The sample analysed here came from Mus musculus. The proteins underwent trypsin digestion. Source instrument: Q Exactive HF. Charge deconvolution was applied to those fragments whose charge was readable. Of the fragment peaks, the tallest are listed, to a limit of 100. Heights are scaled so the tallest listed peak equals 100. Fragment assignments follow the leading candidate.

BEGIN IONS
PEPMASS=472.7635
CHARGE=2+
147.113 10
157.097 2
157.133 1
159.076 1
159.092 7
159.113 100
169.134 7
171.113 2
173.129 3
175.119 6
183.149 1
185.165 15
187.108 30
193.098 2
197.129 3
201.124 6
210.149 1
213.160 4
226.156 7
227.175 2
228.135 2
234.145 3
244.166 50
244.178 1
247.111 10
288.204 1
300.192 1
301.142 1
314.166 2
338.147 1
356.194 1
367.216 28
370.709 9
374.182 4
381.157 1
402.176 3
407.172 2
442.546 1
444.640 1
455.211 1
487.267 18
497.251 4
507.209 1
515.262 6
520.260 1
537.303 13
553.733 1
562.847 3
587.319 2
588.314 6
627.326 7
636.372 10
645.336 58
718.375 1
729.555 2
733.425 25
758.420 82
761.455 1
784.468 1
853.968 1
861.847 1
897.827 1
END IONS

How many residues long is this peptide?
9 residues in total.

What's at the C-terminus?
K, that is, lysine.

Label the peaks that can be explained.
- a2, 159.113
- y7, 758.420
- y6, 645.336
- y2, 244.166
- b2, 187.108
- y4, 487.267
- int. VL-CO, 185.165
- y1, 147.113
- y7-H2O 2+, 370.709
- imm. W, 159.092
- y2-H2O, 226.156
- y6-H2O, 627.326
- y5, 588.314
- int. VL, 213.160
- int. GTGW, 402.176
- int. LG, 171.113
- y6-H2O 2+, 314.166
- b3, 300.192
- int. GT, 159.076

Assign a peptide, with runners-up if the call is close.
SVLGTGWPK (99%)

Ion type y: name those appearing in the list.
y1, y2, y4, y5, y6 and y7.